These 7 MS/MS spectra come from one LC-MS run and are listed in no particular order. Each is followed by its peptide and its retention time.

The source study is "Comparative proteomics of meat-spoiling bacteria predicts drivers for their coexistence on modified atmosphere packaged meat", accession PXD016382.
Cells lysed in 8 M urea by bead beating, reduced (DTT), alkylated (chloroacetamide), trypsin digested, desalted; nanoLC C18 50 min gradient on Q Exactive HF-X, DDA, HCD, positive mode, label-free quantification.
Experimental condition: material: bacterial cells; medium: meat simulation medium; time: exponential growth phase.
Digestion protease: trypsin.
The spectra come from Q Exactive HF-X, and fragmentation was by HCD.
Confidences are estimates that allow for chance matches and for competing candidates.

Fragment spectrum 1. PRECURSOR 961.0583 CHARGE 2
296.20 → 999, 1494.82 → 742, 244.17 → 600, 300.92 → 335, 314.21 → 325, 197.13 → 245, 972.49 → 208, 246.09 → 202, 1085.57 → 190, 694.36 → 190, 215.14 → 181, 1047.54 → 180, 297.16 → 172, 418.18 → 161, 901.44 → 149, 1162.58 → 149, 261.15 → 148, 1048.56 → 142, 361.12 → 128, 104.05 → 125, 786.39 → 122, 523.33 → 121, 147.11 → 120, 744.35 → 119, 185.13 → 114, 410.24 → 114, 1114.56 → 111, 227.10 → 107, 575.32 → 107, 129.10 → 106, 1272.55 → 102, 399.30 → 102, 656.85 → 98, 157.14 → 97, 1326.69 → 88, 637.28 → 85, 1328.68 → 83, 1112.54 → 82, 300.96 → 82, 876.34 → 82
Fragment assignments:
int(IA-CO): 157.14
int(IA): 185.13
b(2)-H2O: 197.13
b(2): 215.14
b(3)-H2O: 296.20
int(PAQ): 297.16
b(3): 314.21
int(IPAQ): 410.24
y(5): 575.32
y(7): 901.44
y(8): 972.49
y(9): 1085.57
y(11): 1326.69
y(13): 1494.82
Suggested sequence: LTVIPAQLIAYYATLDR (very strong, 99%)
Eluted at 67.5 min

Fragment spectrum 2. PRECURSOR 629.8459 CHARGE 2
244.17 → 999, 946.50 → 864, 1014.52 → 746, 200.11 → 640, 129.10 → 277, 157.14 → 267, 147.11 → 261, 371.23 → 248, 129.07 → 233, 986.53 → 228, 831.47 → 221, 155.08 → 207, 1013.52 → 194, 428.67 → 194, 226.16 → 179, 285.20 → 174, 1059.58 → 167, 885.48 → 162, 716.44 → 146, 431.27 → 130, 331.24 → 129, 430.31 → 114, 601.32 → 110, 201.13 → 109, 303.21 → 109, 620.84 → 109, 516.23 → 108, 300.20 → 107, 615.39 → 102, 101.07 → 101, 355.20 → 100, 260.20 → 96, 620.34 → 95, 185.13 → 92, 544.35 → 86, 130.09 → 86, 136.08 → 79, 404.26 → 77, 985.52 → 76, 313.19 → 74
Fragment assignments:
a(2): 101.07
b(2): 129.07
y(1)-H2O: 129.10
y(1)-NH3: 130.09
y(1): 147.11
b(3): 200.11
y(3)-H2O: 285.20
y(3): 303.21
b(4): 313.19
y(4): 431.27
y(5): 544.35
y(6): 615.39
precursor-H2O++: 620.84
y(7): 716.44
y(8): 831.47
y(9): 946.50
y(10): 1059.58
Suggested sequence: GAAIDDTAIQGVK (very strong, 99%)
Eluted at 39.7 min

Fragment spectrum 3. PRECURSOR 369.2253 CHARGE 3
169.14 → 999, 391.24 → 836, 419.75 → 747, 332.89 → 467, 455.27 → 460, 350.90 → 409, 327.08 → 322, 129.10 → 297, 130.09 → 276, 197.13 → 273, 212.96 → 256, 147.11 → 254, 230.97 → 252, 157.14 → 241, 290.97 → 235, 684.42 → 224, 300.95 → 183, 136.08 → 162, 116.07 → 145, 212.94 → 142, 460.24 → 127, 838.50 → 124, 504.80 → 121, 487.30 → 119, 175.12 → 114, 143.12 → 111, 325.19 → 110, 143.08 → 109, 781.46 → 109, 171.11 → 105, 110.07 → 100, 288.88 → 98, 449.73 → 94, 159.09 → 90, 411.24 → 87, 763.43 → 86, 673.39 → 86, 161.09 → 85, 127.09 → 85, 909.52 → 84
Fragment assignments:
y(1)-H2O: 129.10
y(1)-NH3: 130.09
int(VA-CO): 143.12
y(1): 147.11
a(2): 169.14
int(VA): 171.11
b(2): 197.13
b(4): 325.19
y(7)++: 391.24
y(8)-NH3++: 411.24
y(8)++: 419.75
y(9)++: 455.27
y(10)++: 504.80
y(6): 684.42
y(8): 838.50
y(9): 909.52
Suggested sequence: PVAGPGNRPLK (very strong, 99%)
Eluted at 25.4 min

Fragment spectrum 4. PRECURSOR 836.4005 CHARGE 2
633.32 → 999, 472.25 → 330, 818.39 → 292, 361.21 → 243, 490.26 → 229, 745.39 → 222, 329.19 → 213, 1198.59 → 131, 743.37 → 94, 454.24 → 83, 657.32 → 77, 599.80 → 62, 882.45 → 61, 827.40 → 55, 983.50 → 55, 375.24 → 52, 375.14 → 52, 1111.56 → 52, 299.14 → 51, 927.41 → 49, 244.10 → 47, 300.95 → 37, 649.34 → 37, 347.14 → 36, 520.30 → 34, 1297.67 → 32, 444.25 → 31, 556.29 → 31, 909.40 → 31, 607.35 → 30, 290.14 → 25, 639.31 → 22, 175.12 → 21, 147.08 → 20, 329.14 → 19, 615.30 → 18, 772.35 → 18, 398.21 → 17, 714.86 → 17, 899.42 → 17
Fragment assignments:
y(1): 175.12
b(3): 244.10
a(4): 347.14
b(4): 375.14
y(3): 375.24
y(11)++: 556.29
y(12)++: 599.80
y(13)++: 649.34
y(14)++: 714.86
y(15)++: 743.37
y(7): 745.39
precursor-H2O++: 827.40
y(8): 882.45
a(10): 899.42
b(10)-H2O: 909.40
b(10): 927.41
y(9): 983.50
y(11): 1111.56
y(12): 1198.59
y(13): 1297.67
Suggested sequence: ADGMVSGATHPTGDTVR (very strong, 99%)
Eluted at 30.4 min

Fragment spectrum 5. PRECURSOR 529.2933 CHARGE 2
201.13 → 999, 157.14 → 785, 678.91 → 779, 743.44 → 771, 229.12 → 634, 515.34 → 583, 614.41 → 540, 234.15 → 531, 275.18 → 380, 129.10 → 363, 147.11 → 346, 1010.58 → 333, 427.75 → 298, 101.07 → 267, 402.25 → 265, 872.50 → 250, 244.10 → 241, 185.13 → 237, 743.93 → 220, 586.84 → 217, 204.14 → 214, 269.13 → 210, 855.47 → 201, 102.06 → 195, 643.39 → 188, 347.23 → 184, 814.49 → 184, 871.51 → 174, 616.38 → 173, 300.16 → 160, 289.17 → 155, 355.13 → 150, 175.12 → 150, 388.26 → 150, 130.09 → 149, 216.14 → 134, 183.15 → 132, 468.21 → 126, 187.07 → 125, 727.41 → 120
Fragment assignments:
E immonium: 102.06
y(1): 175.12
b(2): 187.07
b(3): 244.10
y(2): 289.17
int(AEV): 300.16
y(3): 402.25
y(8)-NH3++: 427.75
y(4): 515.34
y(5): 614.41
y(7): 814.49
y(8): 871.51
Suggested sequence: AN[+0.9840]GAEVLINR (very strong, 98%)
Eluted at 39.9 min

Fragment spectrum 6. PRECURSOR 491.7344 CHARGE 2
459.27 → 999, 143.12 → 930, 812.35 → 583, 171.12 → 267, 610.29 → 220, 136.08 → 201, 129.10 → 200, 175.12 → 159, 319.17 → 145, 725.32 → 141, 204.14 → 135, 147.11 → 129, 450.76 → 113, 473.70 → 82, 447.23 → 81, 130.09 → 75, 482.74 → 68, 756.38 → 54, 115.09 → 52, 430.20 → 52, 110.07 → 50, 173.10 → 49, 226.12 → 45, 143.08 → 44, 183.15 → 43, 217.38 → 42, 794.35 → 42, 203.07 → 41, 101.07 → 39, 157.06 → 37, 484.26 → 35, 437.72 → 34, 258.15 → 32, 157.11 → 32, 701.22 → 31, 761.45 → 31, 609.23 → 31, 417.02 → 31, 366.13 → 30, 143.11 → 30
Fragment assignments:
Q immonium: 101.07
y(1)-H2O: 129.10
y(1)-NH3: 130.09
Y immonium: 136.08
a(2): 143.12
y(1): 147.11
b(2): 171.12
int(SD): 203.07
y(2): 204.14
b(3): 258.15
y(3): 319.17
int(SDY): 366.13
y(4): 447.23
y(5): 610.29
y(6): 725.32
y(7)-H2O: 794.35
y(7): 812.35
Suggested sequence: GLSDYQN[+0.9840]GK (very strong, 99%)
Eluted at 28.4 min

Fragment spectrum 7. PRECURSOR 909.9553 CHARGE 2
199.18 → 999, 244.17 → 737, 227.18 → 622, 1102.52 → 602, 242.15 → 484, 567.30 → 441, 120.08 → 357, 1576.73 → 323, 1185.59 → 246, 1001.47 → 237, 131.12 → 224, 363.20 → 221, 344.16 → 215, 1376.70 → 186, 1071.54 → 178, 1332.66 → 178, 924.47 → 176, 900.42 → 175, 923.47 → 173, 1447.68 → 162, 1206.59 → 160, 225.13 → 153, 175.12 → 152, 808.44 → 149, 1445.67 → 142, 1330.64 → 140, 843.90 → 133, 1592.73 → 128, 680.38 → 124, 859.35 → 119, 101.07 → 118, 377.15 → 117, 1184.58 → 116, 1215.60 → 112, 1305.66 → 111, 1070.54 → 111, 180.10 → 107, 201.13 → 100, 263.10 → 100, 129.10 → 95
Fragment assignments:
Q immonium: 101.07
F immonium: 120.08
y(1)-H2O: 129.10
a(2): 199.18
b(2): 227.18
y(2): 244.17
int(FD): 263.10
y(7): 900.42
y(8): 1001.47
y(9): 1102.52
y(10): 1215.60
y(11): 1330.64
y(12): 1445.67
y(13): 1592.73
Suggested sequence: LIFDN[+0.9840]LTTSYQYDPK (very strong, 99%)
Eluted at 56.0 min